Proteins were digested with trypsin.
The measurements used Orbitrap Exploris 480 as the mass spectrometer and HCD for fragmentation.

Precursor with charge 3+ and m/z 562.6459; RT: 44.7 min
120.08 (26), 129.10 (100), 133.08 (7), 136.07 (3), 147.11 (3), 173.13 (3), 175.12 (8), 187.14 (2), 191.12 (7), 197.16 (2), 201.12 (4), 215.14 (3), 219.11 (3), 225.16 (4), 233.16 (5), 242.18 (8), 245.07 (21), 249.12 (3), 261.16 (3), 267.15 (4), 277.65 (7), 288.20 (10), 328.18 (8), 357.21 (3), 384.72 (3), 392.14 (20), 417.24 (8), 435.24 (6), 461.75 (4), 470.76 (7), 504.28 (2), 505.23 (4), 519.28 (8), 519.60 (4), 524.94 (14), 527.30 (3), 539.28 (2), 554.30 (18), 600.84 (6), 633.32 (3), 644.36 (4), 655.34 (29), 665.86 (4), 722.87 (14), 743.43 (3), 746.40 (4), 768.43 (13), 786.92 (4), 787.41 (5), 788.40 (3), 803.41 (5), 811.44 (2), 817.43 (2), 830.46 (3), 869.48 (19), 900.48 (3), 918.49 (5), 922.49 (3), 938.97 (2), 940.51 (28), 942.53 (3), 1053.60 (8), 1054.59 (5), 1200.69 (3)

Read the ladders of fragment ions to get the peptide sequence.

With m/z 562.6459 and charge 3+, the precursor has a neutral mass of 1684.916 Da.

Here is the y series, read from the C-terminus and starting from water plus a proton (19.018):
y1 175.12: +156.10 = R
y2 288.20: +113.08 = L/I
y3 417.24: +129.04 = E
y4 554.30: +137.06 = H
y5 655.34: +101.04 = T
y6 768.43: +113.09 = L/I
y7 869.48: +101.05 = T
y8 940.51: +71.03 = A
y9 1053.60: +113.09 = L/I
Taking the last y ion from MH+ leaves 632.32 = an unresolved gap

b-ion ladder, read starting at the N-terminus, from a single proton (1.007):
b2 242.18: +241.17 = a gap (could be K + L/I, in either order)
b3 357.21: +115.03 = D
b5 633.32: +276.11 = a gap (could be E + F, in either order)
b6 746.40: +113.08 = L/I
b8 918.49: +172.09 = a gap (could be A + T, in either order)

These steps get as far as <241.17>D<276.11>LATLTHELR, leaving the gaps open. Any L could be I.

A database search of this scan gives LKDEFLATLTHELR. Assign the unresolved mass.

241.17 = LK (calculated 241.179)
276.11 = EF (calculated 276.111)
Calculated mass 1684.915 Da; observed 1684.916 Da.

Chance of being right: 99%
Assignments: 175.12 y1; 288.20 y2; 417.24 y3; 554.30 y4; 277.65 y4++; 655.34 y5; 328.18 y5++; 768.43 y6; 384.72 y6++; 869.48 y7; 435.24 y7++; 940.51 y8; 470.76 y8++; 1053.60 y9; 527.30 y9++; 600.84 y10++; 722.87 y12++; 786.92 y13++; 524.94 y13+++; 242.18 b2; 357.21 b3; 633.32 b5; 746.40 b6; 918.49 b8; 922.49 y8-H2O; 461.75 y8-H2O++; 225.16 b2-NH3; 900.48 b8-H2O; 187.14 int. TL-CO; 215.14 int. TL; 233.16 int. FL-CO; 245.07 int. DE; 261.16 int. FL; 392.14 int. DEF; 505.23 int. DEFL; 120.08 immonium F; 787.41 y13++ iso1